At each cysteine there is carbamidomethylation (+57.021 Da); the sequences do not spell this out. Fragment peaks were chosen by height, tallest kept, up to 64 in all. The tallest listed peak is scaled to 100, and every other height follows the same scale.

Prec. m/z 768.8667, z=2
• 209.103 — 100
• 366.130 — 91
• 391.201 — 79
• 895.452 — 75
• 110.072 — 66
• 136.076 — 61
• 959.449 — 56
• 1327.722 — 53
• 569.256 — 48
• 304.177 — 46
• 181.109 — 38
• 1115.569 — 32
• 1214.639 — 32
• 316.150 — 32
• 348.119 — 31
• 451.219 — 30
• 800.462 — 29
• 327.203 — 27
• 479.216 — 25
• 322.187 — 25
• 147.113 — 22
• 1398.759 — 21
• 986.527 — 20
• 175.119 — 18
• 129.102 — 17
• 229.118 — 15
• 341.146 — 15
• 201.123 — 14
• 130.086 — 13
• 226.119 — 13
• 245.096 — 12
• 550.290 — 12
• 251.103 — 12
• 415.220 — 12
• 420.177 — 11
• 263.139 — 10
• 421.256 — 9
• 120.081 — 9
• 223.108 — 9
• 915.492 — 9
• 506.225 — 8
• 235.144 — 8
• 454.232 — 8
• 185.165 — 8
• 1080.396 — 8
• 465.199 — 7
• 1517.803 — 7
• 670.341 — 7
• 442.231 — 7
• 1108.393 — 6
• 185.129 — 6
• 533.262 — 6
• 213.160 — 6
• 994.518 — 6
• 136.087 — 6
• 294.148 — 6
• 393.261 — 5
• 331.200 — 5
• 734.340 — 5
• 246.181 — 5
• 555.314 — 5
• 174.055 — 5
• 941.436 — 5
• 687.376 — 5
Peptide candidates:
1. YSDLVPQDIDPM[+15.9949]K, probability 0.99
PTMs: oxidation on M12 | Formula: C67H105N15O24S | Calculated monoisotopic mass: 1535.7178 Da | Error: +0.7 ppm | Protein's organism: Spodoptera frugiperda
Ion assignments: 147.113 -> y1 | 294.148 -> y2 | 391.201 -> y3 | 506.225 -> y4 | 734.340 -> y6 | 959.449 -> y8 | 251.103 -> b2 | 366.130 -> b3 | 479.216 -> b4 | 129.102 -> y1-H2O | 130.086 -> y1-NH3 | 327.203 -> y3-CH4SO | 442.231 -> y4-CH4SO | 555.314 -> y5-CH4SO | 670.341 -> y6-CH4SO | 895.452 -> y8-CH4SO | 941.436 -> y8-H2O | 994.518 -> y9-CH4SO | 348.119 -> b3-H2O | 223.108 -> a2 | 451.219 -> a4 | 316.150 -> int SDL | 341.146 -> int PQD | 415.220 -> int SDLV | 454.232 -> int PQDI | 569.256 -> int PQDID | 136.076 -> Imm-Y

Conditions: Organisms in this study: Spodoptera frugiperda and Trichoplusia ni. Sample conditions: strain: Sf21; material: cells; extract: tryptic peptides, high pH reversed-phase prefractionated; method: MaxQuant Andromeda peak list, HCD FTMS. Proteolytic enzyme: trypsin. These are deconvoluted peaks, so an ion of higher charge, the precursor included, can appear at its 1+ m/z.